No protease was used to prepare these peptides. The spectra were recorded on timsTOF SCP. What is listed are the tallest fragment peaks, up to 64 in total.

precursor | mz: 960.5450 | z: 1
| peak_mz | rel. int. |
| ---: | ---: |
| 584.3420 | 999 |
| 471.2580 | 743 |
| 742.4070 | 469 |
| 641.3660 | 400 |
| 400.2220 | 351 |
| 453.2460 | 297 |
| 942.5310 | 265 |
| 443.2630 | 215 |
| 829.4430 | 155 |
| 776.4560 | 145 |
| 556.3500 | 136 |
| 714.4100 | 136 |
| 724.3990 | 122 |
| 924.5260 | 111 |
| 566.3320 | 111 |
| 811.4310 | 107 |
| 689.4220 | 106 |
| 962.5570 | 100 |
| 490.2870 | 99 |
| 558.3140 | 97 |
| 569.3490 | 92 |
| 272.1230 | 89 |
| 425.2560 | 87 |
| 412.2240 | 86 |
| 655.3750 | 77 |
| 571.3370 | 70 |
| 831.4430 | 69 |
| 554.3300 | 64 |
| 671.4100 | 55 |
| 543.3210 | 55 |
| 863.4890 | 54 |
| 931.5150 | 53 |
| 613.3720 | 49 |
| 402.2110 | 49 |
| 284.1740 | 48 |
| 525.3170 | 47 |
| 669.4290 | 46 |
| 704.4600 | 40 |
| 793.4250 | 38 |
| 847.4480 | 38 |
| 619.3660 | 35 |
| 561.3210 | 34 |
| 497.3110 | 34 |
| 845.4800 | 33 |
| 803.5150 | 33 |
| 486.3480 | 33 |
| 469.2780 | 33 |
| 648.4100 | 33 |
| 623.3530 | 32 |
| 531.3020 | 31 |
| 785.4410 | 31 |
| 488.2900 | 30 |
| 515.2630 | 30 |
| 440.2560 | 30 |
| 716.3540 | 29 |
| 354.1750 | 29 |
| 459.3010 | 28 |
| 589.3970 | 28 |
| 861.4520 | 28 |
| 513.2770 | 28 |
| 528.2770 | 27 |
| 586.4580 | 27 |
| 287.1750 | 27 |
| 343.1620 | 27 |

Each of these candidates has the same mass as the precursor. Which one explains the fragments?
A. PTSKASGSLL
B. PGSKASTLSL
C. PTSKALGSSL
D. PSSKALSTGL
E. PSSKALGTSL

E
How many b and y ions does each candidate match? 3 for A, 4 for B, 4 for C, 10 for D and 12 for E.

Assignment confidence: 0.99
Marked peaks:
y5	490.2870
y6	561.3210
y7	689.4220
y8	776.4560
y9	863.4890
b3	272.1230
b4	400.2220
b5	471.2580
b6	584.3420
b7	641.3660
b8	742.4070
b9	829.4430
y6-H2O	543.3210
y7-H2O	671.4100
y9-H2O	845.4800
b5-H2O	453.2460
b6-H2O	566.3320
b7-H2O	623.3530
b8-H2O	724.3990
b9-H2O	811.4310
a5	443.2630
a6	556.3500
a7	613.3720
a8	714.4100
p-H2O	942.5310
int SKA	287.1750